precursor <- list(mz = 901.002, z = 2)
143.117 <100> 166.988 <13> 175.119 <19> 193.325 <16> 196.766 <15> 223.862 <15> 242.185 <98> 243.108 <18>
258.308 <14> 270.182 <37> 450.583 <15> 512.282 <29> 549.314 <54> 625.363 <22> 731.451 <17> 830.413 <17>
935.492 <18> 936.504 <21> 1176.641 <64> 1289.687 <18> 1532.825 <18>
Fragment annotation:
* 175.119 = y1
* 549.314 = y4
* 935.492 = y8
* 1176.641 = y10
* 270.182 = b2
* 512.282 = b4
* 625.363 = b5
* 143.117 = a1
* 242.185 = a2
* 243.108 = QN internal
Likeliest peptide: [+57.0215]-LVQNIIQTAVDQFVR, very low, 35%

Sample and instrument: Organism(s): Homo sapiens. Sample details: run type: fraction series; strain: 143B osteosarcoma-derived cybrid; genotype: lacking mitochondrial MT-CO1 (Cox1); extract: blue-native gel slice, in-gel tryptic digest; fraction: 32. The protease used was trypsin. Instrument: Q Exactive (fragmentation by HCD).